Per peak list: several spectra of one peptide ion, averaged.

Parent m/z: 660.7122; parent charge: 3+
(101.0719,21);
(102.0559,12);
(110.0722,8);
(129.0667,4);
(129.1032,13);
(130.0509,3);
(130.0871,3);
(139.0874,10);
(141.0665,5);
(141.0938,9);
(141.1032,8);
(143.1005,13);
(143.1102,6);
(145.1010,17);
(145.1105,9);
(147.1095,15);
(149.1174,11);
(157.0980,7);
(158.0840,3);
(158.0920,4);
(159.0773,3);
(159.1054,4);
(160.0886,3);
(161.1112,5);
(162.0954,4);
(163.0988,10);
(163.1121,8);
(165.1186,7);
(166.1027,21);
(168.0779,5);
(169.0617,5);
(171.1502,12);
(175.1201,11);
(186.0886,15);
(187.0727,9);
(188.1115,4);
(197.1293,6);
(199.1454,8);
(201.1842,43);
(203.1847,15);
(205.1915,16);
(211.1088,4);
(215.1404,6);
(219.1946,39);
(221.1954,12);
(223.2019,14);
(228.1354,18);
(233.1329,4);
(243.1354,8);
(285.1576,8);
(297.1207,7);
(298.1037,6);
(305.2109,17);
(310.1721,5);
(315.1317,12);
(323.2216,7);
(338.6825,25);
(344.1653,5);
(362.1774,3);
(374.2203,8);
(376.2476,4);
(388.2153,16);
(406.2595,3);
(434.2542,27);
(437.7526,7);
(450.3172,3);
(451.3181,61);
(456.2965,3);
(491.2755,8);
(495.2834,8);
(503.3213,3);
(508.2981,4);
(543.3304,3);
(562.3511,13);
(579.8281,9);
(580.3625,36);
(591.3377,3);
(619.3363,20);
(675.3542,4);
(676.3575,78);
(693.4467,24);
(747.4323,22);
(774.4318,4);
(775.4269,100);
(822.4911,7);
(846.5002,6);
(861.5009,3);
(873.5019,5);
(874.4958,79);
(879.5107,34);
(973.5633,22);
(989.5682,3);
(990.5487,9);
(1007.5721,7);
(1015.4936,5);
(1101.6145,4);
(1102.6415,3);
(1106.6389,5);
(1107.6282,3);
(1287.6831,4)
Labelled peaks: 101.0719 = imm. Q, 102.0559 = imm. E, 129.1032 = internal GV-CO, 157.0980 = internal GV, 158.0920 = internal GQ-CO, 159.0773 = internal GE-CO, 169.0617 = internal GE-H2O, 171.1502 = internal VV-CO, 186.0886 = internal GQ, 187.0727 = internal GE, 199.1454 = internal VV, 215.1404 = internal EL-CO, 228.1354 = internal VQ, 243.1354 = internal EL, 285.1576 = internal QGV, 297.1207 = internal QGE-H2O, 305.2109 = cleaved tag, 315.1317 = internal QGE, 406.2595 = a1, 434.2542 = b1, 451.3181 = y1, 491.2755 = b2, 495.2834 = y6-H2O(2+), 562.3511 = y2-H2O, 580.3625 = y2, 591.3377 = a3, 619.3363 = b3, 676.3575 = b4, 693.4467 = y3, 747.4323 = a5, 775.4269 = b5, 822.4911 = y4, 846.5002 = a6, 861.5009 = y5-H2O, 874.4958 = b6, 879.5107 = y5, 973.5633 = b7, 990.5487 = y6-NH3, 1007.5721 = y6, 1101.6145 = b8, 1106.6389 = y7, 1107.6282 = y7 M+1, 1287.6831 = b10
Top candidate: [iTRAQ8plex]-EGQGVVVQGELEK[iTRAQ8plex]
Match confidence: 99%
Mods: an iTRAQ 8-plex tag on the N-terminus and an iTRAQ 8-plex tag on K13 | Elemental formula: C72[13C]14H146N22[15N]2O28 | Intensity explained: 61% | Cleavages seen: 12 of 12 | Species: Escherichia coli | Stretches of unproven order: none

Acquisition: The sample is from Escherichia coli. For these spectra the fragmentation method was HCD.